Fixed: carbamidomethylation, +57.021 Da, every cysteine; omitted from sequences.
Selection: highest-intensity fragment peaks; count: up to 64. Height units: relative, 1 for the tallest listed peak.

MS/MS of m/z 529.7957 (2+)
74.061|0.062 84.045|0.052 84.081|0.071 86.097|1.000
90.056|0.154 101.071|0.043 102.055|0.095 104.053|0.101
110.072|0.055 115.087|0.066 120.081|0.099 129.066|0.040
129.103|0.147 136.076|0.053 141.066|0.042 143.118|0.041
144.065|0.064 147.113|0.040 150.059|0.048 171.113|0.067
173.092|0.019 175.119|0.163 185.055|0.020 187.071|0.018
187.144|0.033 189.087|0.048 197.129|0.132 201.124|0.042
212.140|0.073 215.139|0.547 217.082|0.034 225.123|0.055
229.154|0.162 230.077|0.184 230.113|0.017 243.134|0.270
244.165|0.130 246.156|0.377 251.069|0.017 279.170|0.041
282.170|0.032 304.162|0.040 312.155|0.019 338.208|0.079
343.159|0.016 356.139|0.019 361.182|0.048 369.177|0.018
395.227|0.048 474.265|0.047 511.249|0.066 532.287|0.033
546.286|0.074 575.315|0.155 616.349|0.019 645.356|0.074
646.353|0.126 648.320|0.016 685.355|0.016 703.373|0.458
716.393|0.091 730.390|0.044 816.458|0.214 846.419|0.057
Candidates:
1) ELLGATLDAR, firm
Modifications: none; Elemental formula: C45H79N13O16; Precursor mass error: +0.1 ppm; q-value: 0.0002; Species: Myxococcus xanthus; Measured neutral mass: 1057.577 Da; Order not shown by the fragments: E1-L2
Annotated peaks:
175.119 y1
246.156 y2
361.182 y3
474.265 y4
575.315 y5
646.353 y6
703.373 y7
816.458 y8
243.134 b2
225.123 b2-H2O
338.208 b3-H2O
395.227 b4-H2O
102.055 a1
215.139 a2
101.071 int(GA-CO)
129.066 int(GA)
143.118 int(LG-CO)
171.113 int(LG)
173.092 int(AT)
187.071 int(DA)
230.113 int(GAT)
74.061 T immonium
84.045 E-H2O immonium
86.097 L/I immonium

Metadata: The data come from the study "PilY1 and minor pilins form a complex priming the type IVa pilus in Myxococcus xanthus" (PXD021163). Derived from Myxococcus xanthus DK 1622. Cleavage enzyme: trypsin. For these measurements the instrument was Q Exactive.